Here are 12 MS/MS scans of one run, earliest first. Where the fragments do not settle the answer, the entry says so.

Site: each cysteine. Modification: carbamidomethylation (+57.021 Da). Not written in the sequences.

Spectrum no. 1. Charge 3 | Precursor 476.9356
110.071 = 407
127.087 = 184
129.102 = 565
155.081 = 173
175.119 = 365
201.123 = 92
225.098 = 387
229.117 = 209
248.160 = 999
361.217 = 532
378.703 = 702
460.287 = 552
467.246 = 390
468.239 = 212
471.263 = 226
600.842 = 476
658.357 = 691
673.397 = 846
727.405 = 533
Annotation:
| m/z | ion |
|---|---|
| 175.119 | y1 +R |
| 361.217 | y3 +VS |
| 460.287 | y4 +V |
| 673.397 | y6 +NV |
| 600.842 | y10^2 |
| 658.357 | y11^2 +D |
| 229.117 | b2 +LD |
| 378.703 | b6^2 |
| 468.239 | b4-NH3 |
| 201.123 | a2 |
| 471.263 | parent-NH3^3 |
Candidates: {"LDQKRN(+0.98)NVVVSR": "90%"}
PTMs: deamidation on N6 | Precursor error: +0.3 ppm | Measured neutral mass: 1427.785 Da

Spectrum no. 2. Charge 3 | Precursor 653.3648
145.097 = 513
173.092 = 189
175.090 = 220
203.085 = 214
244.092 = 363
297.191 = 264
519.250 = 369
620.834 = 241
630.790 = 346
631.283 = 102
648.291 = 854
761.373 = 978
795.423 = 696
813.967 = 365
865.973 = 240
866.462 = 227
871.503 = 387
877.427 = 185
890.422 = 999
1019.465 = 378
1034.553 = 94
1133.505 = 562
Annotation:
| m/z | ion |
|---|---|
| 866.462 | y8 |
| 1034.553 | y10 +PA |
| 813.967 | y16^2 |
| 795.423 | b8 |
Candidates: {"DSKPAKPAKPAAPPKPLED via the M+1 peak": "60%"}
Measured neutral mass: 1957.073 Da (M+1 peak)

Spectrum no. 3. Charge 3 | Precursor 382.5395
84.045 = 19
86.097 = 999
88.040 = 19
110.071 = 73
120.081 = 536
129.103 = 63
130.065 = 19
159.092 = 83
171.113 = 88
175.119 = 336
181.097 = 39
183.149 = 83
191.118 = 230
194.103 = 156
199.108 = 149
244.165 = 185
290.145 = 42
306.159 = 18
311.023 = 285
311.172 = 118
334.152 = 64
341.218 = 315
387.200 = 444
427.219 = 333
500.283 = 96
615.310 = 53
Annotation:
| m/z | ion |
|---|---|
| 175.119 | y1 +R |
| 290.145 | y2 +D |
| 387.200 | y3 +P |
| 194.103 | y3^2 |
| 500.283 | y4 +L |
| 615.310 | y5 +D |
| 191.118 | a2 |
| 171.113 | internal PT-CO |
| 181.097 | internal PT-H2O |
| 199.108 | internal PT |
| 427.219 | internal PTID |
| 86.097 | immonium L/I |
| 88.040 | immonium D |
| 120.081 | immonium F |
Candidates: {"AFPTIDLPDR via the M+1 peak": "99%"}
PTMs: none | Measured neutral mass: 1144.597 Da (M+1 peak)

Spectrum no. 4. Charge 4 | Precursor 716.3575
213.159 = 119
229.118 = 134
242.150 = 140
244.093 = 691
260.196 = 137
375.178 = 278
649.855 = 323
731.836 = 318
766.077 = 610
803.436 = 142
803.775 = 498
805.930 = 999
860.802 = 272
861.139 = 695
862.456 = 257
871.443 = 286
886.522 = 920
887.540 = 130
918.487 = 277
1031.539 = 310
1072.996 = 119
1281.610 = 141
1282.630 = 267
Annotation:
| m/z | ion |
|---|---|
| 649.855 | y12^2 |
| 805.930 | y15^2 +PTN |
| 871.443 | y16^2 +M |
| 1072.996 | y19^2 +DCQ |
| 244.093 | b3 +DAG |
| 1031.539 | y10-NH3 |
| 862.456 | y16-H2O^2 |
| 242.150 | internal LGA |
Candidates: {"DAGFVLIDCQMPTNHLHSLGAHAISR via the M+2 peak": "60%"}
Measured neutral mass: 2861.401 Da (M+2 peak)

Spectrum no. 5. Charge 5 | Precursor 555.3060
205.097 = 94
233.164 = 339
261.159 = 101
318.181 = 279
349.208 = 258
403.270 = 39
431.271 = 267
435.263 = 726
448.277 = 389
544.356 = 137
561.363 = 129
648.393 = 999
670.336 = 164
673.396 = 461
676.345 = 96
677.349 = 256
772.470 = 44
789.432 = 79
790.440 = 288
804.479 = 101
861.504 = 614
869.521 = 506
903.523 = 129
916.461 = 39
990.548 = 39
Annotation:
| m/z | ion |
|---|---|
| 431.271 | y4 |
| 544.356 | y5 +I |
| 673.396 | y6 +E |
| 772.470 | y7 +V |
| 869.521 | y8 +P |
| 435.263 | y8^2 |
| 670.336 | b6 |
Candidates: {"VKPSEEVAAWGSFKADSIPVEIAGKR via the M+1 peak": "60%"}
Measured neutral mass: 2771.494 Da (M+1 peak)

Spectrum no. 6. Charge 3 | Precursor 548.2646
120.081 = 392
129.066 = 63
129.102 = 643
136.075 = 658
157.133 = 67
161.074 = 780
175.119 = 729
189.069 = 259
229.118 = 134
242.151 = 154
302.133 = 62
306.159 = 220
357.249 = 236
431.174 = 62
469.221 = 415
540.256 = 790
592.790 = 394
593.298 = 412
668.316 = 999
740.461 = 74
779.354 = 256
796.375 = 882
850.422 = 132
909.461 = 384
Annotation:
| m/z | ion |
|---|---|
| 175.119 | y1 +R |
| 306.159 | y2 +M |
| 469.221 | y3 +Y |
| 540.256 | y4 +A |
| 668.316 | y5 +Q |
| 796.375 | y6 +Q |
| 909.461 | y7 +L |
| 189.069 | b2 +GM |
| 779.354 | y6-NH3 |
| 161.074 | a2 |
| 229.118 | internal VE |
| 242.151 | internal LQ |
| 302.133 | internal SDV |
| 431.174 | internal SDVE |
| 136.075 | immonium Y |
Candidates: {"GMSDVELLQQAYMR via the M+2 peak": "99%"}
PTMs: none | Measured neutral mass: 1641.772 Da (M+2 peak)

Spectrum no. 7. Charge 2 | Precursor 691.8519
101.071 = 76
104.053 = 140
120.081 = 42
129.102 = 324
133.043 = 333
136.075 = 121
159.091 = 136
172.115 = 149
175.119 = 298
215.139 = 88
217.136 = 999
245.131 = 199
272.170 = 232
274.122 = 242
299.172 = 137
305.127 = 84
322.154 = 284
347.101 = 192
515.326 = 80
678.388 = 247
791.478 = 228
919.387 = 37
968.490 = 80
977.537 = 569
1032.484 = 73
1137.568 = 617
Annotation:
| m/z | ion |
|---|---|
| 175.119 | y1 +R |
| 515.326 | y4 +QLV |
| 678.388 | y5 +Y |
| 791.478 | y6 +L |
| 977.537 | y8 +GE |
| 1137.568 | y9 +C |
| 245.131 | b2 +ML |
| 217.136 | a2 |
| 274.122 | internal LC |
| 347.101 | internal CGE |
| 101.071 | immonium Q |
| 104.053 | immonium M |
| 133.043 | immonium C(cam) |
| 136.075 | immonium Y |
Candidates: {"MLCGELYQLVR via the M+1 peak": "99%"}
PTMs: only the fixed ones | Measured neutral mass: 1381.689 Da (M+1 peak)

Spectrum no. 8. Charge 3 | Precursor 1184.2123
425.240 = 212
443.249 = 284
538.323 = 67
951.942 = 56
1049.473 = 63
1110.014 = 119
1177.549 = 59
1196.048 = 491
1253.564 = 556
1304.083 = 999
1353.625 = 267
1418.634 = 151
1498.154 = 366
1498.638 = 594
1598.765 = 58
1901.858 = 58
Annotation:
| m/z | ion |
|---|---|
| 1049.473 | y8 |
| 1177.549 | y9 +Q |
| 1598.765 | y13 |
| 1901.858 | y16 +TSD |
| 1110.014 | y19^2 +AFV |
| 1196.048 | y21^2 +GD |
| 1253.564 | y22^2 +N(+0.98) |
| 1304.083 | y23^2 +T |
| 1353.625 | y24^2 +V |
| 1498.154 | y26^2 +CE |
| 443.249 | b4 |
| 425.240 | b4-H2O |
| 538.323 | b5-H2O |
Candidates: {"VIETLCEVTN(+0.98)GDAFVTSDVGQHQMFAAQYYR": "90%"}
PTMs: deamidation on N10 | Precursor error: -0.8 ppm | Measured neutral mass: 3549.615 Da

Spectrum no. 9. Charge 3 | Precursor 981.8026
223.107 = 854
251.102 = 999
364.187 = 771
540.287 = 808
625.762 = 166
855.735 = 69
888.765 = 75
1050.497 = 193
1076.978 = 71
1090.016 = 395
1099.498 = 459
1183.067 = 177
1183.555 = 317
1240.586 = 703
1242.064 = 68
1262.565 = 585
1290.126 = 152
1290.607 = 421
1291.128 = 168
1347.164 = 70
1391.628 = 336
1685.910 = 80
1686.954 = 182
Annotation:
| m/z | ion |
|---|---|
| 1050.497 | y10 |
| 1391.628 | y13 +PDE |
| 1090.016 | y19^2 |
| 1183.067 | y21^2 +SV |
| 1240.586 | y22^2 +D |
| 1290.126 | y23^2 +V |
| 251.102 | b2 +SY |
| 364.187 | b3 +L |
| 223.107 | a2 |
Candidates: {"SYLVDSVNEFQRLPDEPFCGSLAGNK via the M+1 peak": "90%"}
PTMs: only the fixed ones | Measured neutral mass: 2942.386 Da (M+1 peak)

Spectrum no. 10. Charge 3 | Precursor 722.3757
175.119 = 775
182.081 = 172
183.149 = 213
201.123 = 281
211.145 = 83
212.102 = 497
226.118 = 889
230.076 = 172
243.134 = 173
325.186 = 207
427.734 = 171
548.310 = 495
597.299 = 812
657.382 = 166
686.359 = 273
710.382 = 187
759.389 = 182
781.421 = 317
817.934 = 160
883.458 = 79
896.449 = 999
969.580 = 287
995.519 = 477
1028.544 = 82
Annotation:
| m/z | ion |
|---|---|
| 175.119 | y1 +R |
| 597.299 | y5 |
| 710.382 | y6 +I |
| 781.421 | y7 +A |
| 896.449 | y8 +D |
| 995.519 | y9 +V |
| 230.076 | b2 +DN |
| 183.149 | internal PI-CO |
| 211.145 | internal PI |
| 212.102 | internal NP |
| 325.186 | internal NPI |
Candidates: {"DNPIKGLTMAQVDAIFSSTR via the M+1 peak": "90%"}
PTMs: none | Measured neutral mass: 2164.105 Da (M+1 peak)

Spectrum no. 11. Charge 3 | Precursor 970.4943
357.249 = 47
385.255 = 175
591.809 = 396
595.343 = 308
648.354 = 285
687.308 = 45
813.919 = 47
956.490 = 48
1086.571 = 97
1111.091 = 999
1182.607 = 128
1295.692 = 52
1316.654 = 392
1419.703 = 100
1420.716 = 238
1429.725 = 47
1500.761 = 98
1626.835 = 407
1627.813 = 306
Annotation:
| m/z | ion |
|---|---|
| 1626.835 | y13 |
| 813.919 | y13^2 |
| 956.490 | y16^2 +GLD |
| 1111.091 | y19^2 +PLV |
| 687.308 | b7 |
| 595.343 | internal PLVGLD |
Candidates: {"ALADCGVPLVGLDPAMTLVYRQEYQK via the M+2 peak": "60%"}
Measured neutral mass: 2908.461 Da (M+2 peak)

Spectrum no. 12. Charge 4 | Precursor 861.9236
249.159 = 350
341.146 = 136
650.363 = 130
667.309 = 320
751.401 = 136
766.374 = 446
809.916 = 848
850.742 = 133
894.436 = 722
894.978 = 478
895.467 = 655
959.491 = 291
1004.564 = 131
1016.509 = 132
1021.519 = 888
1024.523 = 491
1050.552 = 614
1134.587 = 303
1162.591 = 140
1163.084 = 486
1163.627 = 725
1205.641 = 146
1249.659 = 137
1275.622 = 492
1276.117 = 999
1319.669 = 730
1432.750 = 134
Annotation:
| m/z | ion |
|---|---|
| 1021.519 | y10 |
| 1134.587 | y11 +L |
| 1205.641 | y12 +A |
| 1319.669 | y13 +N |
| 1432.750 | y14 +L |
| 809.916 | y15^2 +W |
| 894.978 | y17^2 +GI |
| 959.491 | y18^2 +E |
| 1162.591 | y21^2 +NYE |
| 1275.622 | y23^2 +PE |
| 850.742 | y23^3 |
| 667.309 | b5 |
| 766.374 | b6 +V |
| 894.436 | b7 +Q |
| 249.159 | a2 |
| 341.146 | internal PEN |
| 1163.084 | y21^2+i |
| 1276.117 | y23^2+i |
Candidates: {"YIDQFVQPENYEEGIWLNALSESLEGSGKK via the M+1 peak": "75%", "YIDQFVQPENYEEGIWLNALSDSLEGSAKK via the M+1 peak": "10%"}
Another sequence also explains some of the peaks.
Measured neutral mass: 3443.665 Da (M+1 peak)

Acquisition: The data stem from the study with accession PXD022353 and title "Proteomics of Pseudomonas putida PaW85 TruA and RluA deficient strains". The sample was obtained from Pseudomonas putida KT2440. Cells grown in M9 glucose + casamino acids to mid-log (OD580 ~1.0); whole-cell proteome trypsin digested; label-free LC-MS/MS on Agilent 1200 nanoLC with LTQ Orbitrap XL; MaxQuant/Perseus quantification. Sample conditions: strain: PaW85 (KT2440 isogenic); material: whole cells; genotype: truA deletion; medium: M9 glucose + casamino acids; time: mid-log phase. Peptides were produced with trypsin as the protease. Instrument = LTQ Orbitrap XL.